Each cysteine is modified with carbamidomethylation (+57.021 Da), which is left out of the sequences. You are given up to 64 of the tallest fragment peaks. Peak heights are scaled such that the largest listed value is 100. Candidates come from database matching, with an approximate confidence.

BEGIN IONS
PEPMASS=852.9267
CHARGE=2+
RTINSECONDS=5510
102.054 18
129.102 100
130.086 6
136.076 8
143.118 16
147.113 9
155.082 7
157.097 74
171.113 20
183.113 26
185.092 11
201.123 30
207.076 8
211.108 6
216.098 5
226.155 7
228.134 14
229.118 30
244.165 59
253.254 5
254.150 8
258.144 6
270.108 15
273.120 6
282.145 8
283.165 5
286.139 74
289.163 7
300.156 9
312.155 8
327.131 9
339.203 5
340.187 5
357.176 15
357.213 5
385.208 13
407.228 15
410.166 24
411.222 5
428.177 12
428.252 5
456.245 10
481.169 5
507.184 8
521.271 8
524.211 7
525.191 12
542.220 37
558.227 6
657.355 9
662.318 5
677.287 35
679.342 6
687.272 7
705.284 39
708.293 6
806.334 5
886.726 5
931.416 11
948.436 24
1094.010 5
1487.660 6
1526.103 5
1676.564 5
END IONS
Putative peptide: GVEVAVTTPGDGTNYPK
Confidence: 0.99
Chemical formula: C74H117N19O27
Precursor error: +1.3 ppm
Intensity explained: 72%
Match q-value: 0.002
From protein: peptidylprolyl isomerase (MGAL_10B090571, A0A8B6EBJ6)
Protein positions: 2-18
Taxon: Mytilus galloprovincialis
Fragment matches:
y1 +K	147.113
y2 +P	244.165
y3 +Y	407.228
y4 +N	521.271
y6 +GT	679.342
y9 +PGD	948.436
b2 +GV	157.097
b3 +E	286.139
b4 +V	385.208
b5 +A	456.245
y1-NH3	130.086
y2-H2O	226.155
y6-NH3	662.318
y9-NH3	931.416
a2	129.102
a3	258.144
a4	357.213
a5	428.252
int. VA-CO	143.118
int. PG	155.082
int. VA	171.113
int. VT-H2O	183.113
int. VT	201.123
int. VE-H2O	211.108
int. TN	216.098
int. VE	229.118
int. PGD	270.108
int. GTN	273.120
int. EVA-H2O	282.145
int. EVA	300.156
int. PGDG	327.131
int. TTPG	357.176
int. PGDGT	428.177
int. PGDGTN	542.220
immonium E	102.054
immonium Y	136.076

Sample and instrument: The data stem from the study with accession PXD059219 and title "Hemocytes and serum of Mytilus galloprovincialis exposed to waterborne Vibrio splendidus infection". Sample from Mytilus galloprovincialis. Experimental condition: run type: fraction series; material: hemocytes; tmt mix: 5 control and 5 Vibrio splendidus infected pools; fraction: high pH fraction 1. Protein cleavage by trypsin. Recorded on LTQ Orbitrap Elite.